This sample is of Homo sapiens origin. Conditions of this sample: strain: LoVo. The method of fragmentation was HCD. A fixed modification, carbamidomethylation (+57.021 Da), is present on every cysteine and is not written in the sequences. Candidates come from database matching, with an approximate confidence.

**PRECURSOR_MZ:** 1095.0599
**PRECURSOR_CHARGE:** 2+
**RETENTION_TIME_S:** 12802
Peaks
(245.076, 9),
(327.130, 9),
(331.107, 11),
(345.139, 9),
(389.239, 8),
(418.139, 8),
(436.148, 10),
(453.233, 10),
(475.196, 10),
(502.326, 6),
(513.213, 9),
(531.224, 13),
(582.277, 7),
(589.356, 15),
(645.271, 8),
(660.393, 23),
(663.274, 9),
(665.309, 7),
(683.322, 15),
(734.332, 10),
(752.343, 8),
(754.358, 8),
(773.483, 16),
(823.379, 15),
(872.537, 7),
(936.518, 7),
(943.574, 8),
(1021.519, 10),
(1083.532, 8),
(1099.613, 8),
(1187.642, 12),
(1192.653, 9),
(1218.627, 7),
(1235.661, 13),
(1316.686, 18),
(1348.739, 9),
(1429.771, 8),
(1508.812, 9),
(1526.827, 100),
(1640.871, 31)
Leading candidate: STCSLNPIEDEAVIASLLEK
Chance of being right: 0.99
Monoisotopic mass: 2188.0933 Da; Precursor mass error: +5.4 ppm; Share of listed intensity explained: 66%; Backbone bonds with an ion: 13 of 19; Source protein: RNA cytosine C(5)-methyltransferase NSUN2 (NSUN2, Q08J23); Order not shown by the fragments: S1-S4, D10-E11, L18-K20
Ions assigned: 245.076 int(ED) | 331.107 b3-H2O | 389.239 y3 | 418.139 b4-H2O | 436.148 b4 | 475.196 int(CSLN) | 502.326 y4 | 531.224 b5-H2O | 589.356 y5 | 645.271 b6-H2O | 660.393 y6 | 663.274 b6 | 773.483 y7 | 872.537 y8 | 943.574 y9 | 1187.642 y11 | 1316.686 y12 | 1429.771 y13 | 1508.812 y14-H2O | 1526.827 y14 | 1640.871 y15